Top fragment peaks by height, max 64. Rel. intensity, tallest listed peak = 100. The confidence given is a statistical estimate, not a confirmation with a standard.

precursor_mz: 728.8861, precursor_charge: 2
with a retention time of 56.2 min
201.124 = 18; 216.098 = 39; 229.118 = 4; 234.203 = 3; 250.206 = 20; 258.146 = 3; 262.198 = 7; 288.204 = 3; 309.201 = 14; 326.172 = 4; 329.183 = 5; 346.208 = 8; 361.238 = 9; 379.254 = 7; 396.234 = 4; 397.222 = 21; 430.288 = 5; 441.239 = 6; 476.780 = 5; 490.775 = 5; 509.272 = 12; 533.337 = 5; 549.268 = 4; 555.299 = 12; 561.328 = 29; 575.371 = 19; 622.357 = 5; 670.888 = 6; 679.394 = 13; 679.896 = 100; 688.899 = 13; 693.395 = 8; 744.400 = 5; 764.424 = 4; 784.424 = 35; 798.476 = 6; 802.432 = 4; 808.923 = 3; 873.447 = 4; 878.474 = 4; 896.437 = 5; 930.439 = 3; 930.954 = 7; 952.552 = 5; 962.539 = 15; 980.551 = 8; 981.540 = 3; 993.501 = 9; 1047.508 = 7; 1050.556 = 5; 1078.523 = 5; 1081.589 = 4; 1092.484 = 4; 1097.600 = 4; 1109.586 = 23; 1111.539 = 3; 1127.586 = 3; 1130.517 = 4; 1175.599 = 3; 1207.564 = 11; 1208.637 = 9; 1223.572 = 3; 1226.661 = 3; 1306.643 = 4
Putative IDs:
1. R(+6.02)VPAMPGS(+79.97)PVEVK(+4.03) - secure
Modifications: a heavy SILAC label on R1, phosphorylation on S8 and a SILAC label on K13
Molecular formula: C54[13C]6H100[2H]4N17O20PS
Explained intensity: 56%
Protein match: Protein CBFA2T2 (CBFA2T2, O43439)
Residues: 26-38
Order not fixed by the main ion series: R1-V2, P3-A4, P6-S8, P9-V10
Identified fragments: internal VE-28 201.124 | internal VE 229.118 | a2 234.203 | y2 250.206 | b2 262.198 | internal PVE 326.172 | y3-18 361.238 | y3 379.254 | b4 430.288 | b9-98(2+) 441.239 | b10-98(2+) 490.775 | a5 533.337 | b11-98(2+) 555.299 | b5 561.328 | y5 575.371 | precursor-98(2+) 679.896 | b8-98 784.424 | y8-98 798.476 | y8 896.437 | b10-98 980.551 | b10 1078.523 | y11-98 1097.600 | b11-98 1109.586 | b11 1207.564 | b12 1306.643

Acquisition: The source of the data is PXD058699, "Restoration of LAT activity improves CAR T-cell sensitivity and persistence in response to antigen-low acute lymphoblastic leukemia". Sample species: Homo sapiens. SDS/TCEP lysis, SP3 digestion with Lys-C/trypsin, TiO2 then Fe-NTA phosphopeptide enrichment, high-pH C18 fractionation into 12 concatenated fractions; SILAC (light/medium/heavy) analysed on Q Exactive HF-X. Sample conditions: strain: Jurkat (CD22BBz CAR clone) co-incubated with NALM6; material: cells; time: 15 min co-incubation; extract: phosphopeptides (TiO2 and Fe-NTA enrichment); fraction: high pH fraction 5. The proteins had been digested by trypsin. Tandem mass spectra were obtained on Q Exactive HF-X by means of HCD fragmentation.